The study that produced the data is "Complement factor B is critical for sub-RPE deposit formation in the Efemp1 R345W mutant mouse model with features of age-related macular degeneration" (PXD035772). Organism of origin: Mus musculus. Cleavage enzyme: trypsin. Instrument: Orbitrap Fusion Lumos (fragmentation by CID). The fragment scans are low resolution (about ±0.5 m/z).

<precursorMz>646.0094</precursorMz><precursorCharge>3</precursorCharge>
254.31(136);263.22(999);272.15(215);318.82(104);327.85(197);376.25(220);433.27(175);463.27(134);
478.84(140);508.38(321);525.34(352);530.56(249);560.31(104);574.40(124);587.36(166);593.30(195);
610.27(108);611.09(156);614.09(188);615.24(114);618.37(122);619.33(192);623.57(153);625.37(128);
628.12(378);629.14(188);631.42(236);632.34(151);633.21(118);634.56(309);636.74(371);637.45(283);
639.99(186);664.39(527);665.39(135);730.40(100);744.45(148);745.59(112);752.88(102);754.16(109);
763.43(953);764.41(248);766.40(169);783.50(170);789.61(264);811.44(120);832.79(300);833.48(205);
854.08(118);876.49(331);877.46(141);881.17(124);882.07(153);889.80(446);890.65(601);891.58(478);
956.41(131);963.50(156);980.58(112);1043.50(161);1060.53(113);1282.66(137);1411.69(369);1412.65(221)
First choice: (tmt)-EAYAVLSW(kyn)EEPRPR
How sure: good
Not ruled out: n/a
Theoretical neutral mass: 1935.0053 Da
Explained intensity: 50%
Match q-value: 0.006
Peak identities: 263.22 (y4 2+), 763.43 (b5), 664.39 (b4), 636.74 (y10 2+), 1411.69 (b10), 525.34 (y4), 876.49 (b6), 832.79 (b12 2+), 789.61 (y13 2+), 764.41 (b5 isotope), 1412.65 (b10 isotope), 272.15 (y2), 327.85 (y5 2+), 593.30 (b3), 639.99 (precursor-H2O 3+), 783.50 (y6), 766.40 (y6-NH3), 587.36 (y9 2+), 1043.50 (y8-NH3), 963.50 (b7), 877.46 (b6 isotope), 1282.66 (b9), 665.39 (b4 isotope), 956.41 (y7-NH3), 1060.53 (y8), 754.16 (y12 2+)